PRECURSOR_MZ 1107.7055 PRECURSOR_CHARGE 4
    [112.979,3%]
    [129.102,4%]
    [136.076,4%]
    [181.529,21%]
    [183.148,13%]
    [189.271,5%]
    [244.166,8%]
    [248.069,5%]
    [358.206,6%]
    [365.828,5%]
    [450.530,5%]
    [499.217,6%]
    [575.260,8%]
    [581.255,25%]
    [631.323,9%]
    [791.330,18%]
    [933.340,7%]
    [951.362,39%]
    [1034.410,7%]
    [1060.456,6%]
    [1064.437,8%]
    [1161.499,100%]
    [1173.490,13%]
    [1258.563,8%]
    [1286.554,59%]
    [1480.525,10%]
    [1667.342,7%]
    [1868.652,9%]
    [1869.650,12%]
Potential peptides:
#1 KPGC(+57.02)VNGEC(+57.02)NGIPFGC(+57.02)VC(+57.02)NDGWDGDLC(+57.02)DIPIC(+57.02)SEGC(+57.02)NPK (low, 60%)
Measured neutral mass: 4426.793 Da
Annotated peaks: 244.166: y2; 358.206: y3; 575.260: y5; 791.330: y7; 951.362: y8; 1064.437: y9; 1161.499: y10; 581.255: y10^2; 1173.490: b11; 1286.554: b12; 129.102: y1-H2O; 933.340: y8-H2O; 1258.563: a12; 248.069: internal C(+57.02)S

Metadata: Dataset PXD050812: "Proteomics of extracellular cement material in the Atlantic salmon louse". Organism of origin: Lepeophtheirus salmonis. Sample conditions: material: cement (egg string material); time: adult female; extract: SDS-PAGE gel band at 100 kDa. Proteins were digested with trypsin. Fragmentation was carried out by HCD, with Orbitrap Eclipse as the instrument.